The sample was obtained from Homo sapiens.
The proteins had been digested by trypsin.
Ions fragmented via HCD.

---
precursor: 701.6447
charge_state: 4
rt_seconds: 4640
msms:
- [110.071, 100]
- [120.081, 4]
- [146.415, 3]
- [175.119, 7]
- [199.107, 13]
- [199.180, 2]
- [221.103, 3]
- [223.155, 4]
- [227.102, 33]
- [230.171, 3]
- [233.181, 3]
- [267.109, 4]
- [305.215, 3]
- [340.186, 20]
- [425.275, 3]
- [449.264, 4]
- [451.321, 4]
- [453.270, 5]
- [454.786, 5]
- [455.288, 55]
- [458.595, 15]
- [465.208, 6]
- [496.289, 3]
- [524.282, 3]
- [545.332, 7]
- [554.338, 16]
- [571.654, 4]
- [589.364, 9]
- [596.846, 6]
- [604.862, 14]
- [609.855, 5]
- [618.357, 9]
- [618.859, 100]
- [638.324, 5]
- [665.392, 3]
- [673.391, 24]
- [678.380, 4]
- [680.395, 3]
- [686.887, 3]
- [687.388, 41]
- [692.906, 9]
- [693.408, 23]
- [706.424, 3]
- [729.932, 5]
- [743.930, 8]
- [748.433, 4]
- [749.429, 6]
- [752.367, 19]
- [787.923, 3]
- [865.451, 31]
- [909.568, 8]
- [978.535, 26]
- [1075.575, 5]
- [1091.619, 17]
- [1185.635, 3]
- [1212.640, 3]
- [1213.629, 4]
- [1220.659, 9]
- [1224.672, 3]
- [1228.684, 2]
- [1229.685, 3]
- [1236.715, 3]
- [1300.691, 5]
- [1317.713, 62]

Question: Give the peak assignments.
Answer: 175.12 y1 | 524.28 y4 | 638.32 y5 | 752.37 y6 | 865.45 y7 | 978.54 y8 | 1091.62 y9 | 1220.66 y10 | 1317.71 y11 | 909.57 b3 | 455.29 b3^2 | 554.34 b5^2 | 1236.72 b6 | 618.86 b6^2 | 687.39 b7^2 | 458.60 b7^3 | 743.93 b8^2 | 496.29 b8^3 | 571.65 b10^3 | 1300.69 y11-17 | 545.33 b5-18^2 | 609.86 b6-18^2 | 678.38 b7-18^2 | 199.11 int. PT | 227.10 int. PE | 267.11 int. EH | 340.19 int. IPE | 453.27 int. IPEI | 465.21 int. PTEH | 680.40 int. PEIILN | 110.07 H immonium | 120.08 F immonium | 305.22 whole tag

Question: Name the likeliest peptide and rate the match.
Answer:
1. (tmtpro)-GK(tmtpro)DPTEHIPEIILNNFTTR: 0.99

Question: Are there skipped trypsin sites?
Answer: The missed-cleavage count is 1, with no cut after K2.

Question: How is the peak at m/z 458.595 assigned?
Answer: m/z 458.595 is identified as b7^3, representing the first 7 residues (GKDPTEH), charge 3+.

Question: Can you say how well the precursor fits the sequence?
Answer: Error -1.0 ppm vs. calculated m/z 701.6454.